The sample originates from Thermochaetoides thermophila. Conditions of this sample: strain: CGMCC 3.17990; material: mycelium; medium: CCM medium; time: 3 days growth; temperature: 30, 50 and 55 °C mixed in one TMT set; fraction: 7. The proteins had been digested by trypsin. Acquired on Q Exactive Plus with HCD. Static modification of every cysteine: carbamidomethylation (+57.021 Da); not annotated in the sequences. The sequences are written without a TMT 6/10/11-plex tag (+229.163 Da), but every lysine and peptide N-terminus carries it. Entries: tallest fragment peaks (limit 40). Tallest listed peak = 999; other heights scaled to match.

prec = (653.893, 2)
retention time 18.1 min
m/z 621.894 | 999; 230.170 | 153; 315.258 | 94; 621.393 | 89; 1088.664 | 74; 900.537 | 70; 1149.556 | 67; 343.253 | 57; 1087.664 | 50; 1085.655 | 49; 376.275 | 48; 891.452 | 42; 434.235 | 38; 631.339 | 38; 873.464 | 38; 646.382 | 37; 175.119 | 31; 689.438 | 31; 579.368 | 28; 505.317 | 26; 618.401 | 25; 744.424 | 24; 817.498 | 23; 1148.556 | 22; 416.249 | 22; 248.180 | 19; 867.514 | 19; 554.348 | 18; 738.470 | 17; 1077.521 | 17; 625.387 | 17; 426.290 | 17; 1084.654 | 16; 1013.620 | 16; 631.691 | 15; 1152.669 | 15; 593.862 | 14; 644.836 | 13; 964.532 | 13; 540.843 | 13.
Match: IM[Oxidation]QALEK - 90%
Calculated monoisotopic mass: 1305.7732 Da
Share of listed intensity explained: 67%
Bond coverage: 6 of 6
Protein: 40S ribosomal protein S19-like protein (CTHT_0071200, G0SFK8)
Protein's organism: Chaetomium thermophilum
Order taken from the database: none
Ions assigned:
- 621.894: parent-CH4SO++
- 230.170: tag ion
- 315.258: a1
- 900.537: y6-CH4SO
- 343.253: b1
- 376.275: y1
- 689.438: y4
- 505.317: y2
- 618.401: y3
- 817.498: y5
- 867.514: b6-CH4SO
- 554.348: b3-CH4SO
- 738.470: b5-CH4SO
- 625.387: b4-CH4SO
- 426.290: b2-CH4SO
- 964.532: y6
Looks chimeric with: WSQIETGTR (2+, m/z 653.85): y1 175.119, y4 434.235, b3 631.339, b4 744.424, b5 873.464, y8 891.452